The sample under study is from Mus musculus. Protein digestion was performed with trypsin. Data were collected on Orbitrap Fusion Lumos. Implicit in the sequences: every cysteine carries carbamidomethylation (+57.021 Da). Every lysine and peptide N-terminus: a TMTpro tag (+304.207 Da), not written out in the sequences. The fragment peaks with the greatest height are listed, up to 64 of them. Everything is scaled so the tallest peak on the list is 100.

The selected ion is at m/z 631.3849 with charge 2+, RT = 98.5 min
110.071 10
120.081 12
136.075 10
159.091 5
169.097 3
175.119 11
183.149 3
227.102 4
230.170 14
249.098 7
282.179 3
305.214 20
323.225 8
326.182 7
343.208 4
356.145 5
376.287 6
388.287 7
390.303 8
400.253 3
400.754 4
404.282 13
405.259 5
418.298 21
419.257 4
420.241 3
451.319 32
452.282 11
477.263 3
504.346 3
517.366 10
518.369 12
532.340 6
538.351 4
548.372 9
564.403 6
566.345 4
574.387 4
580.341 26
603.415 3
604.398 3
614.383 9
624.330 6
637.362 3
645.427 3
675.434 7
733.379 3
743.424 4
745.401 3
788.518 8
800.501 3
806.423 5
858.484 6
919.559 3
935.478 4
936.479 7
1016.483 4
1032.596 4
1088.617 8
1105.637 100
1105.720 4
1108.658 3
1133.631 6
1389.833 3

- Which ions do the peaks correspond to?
  175.119 y(1) | 343.208 y(3) | 745.401 y(7) | 858.484 y(8) | 404.282 b(1) | 517.366 b(2) | 604.398 b(3) | 675.434 b(4) | 788.518 b(5) | 919.559 b(6) | 326.182 y(3)-NH3 | 376.287 a(1) | 305.214 tag ion

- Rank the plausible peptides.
  1. VLSALMPAR	high

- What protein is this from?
  1-acyl-sn-glycerol-3-phosphate acyltransferase epsilon (Agpat5, Q9D1E8), residues 37 to 45.

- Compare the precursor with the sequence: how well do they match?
  The m/z should be 631.3847 in theory, so the error is +0.3 ppm.

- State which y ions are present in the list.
  y1, y3, y7 and y8.

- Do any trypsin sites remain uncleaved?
  It has none.